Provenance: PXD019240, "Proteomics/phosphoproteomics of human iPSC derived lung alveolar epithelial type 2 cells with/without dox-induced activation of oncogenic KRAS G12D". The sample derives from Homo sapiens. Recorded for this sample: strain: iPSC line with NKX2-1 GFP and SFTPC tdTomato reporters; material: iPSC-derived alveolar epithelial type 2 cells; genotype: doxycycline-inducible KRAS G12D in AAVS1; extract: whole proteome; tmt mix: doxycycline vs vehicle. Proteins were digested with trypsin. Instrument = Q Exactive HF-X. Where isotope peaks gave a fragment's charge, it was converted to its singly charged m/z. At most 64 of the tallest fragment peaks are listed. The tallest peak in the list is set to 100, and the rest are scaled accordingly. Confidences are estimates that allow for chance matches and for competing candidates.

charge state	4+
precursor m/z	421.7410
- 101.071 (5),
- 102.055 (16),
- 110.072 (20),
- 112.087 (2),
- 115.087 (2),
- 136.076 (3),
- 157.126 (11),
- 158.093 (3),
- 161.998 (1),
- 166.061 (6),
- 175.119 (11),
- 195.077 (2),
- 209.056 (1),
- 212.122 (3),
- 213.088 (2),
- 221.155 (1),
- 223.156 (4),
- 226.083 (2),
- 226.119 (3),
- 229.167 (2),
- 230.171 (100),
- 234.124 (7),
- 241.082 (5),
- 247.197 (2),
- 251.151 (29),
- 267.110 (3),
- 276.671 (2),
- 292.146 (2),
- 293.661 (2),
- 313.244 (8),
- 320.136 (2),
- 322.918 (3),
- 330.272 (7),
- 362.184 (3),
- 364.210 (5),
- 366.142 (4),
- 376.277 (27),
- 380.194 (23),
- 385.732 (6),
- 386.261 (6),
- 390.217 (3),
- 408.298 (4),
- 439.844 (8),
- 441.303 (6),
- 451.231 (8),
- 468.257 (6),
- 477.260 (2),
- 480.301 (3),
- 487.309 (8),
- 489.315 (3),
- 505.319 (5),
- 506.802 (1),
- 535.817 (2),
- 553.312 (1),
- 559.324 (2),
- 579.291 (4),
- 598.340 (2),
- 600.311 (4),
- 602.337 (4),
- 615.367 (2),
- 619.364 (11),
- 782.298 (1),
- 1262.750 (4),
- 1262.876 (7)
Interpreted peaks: 230.171 intact tag | 251.151 b2 | 376.277 y1 | 380.194 b3 | 110.072 imm(H) | 102.055 imm(E) | 619.364 y3 | 451.231 b4 | 487.309 y2-H2O | 505.319 y2 | 101.071 imm(Q) | 602.337 y3-NH3 | 579.291 b5 | 223.156 a2 | 362.184 b3-H2O | 480.301 y4-NH3++ | 226.119 b4++ | 615.367 int. QEK(+229.16)
ID: LHEAQEK(+229.16)NEK(+229.16) - secure
Calculated mass: 1682.9357 Da
Precursor mass error: -0.5 ppm
Explained intensity: 61%
Backbone bonds with an ion: 7 of 9
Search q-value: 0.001
From protein: Cytospin-A (SPECC1L, Q69YQ0)
Protein positions: 778-787
Organism: Homo sapiens
Measured neutral mass: 1682.935 Da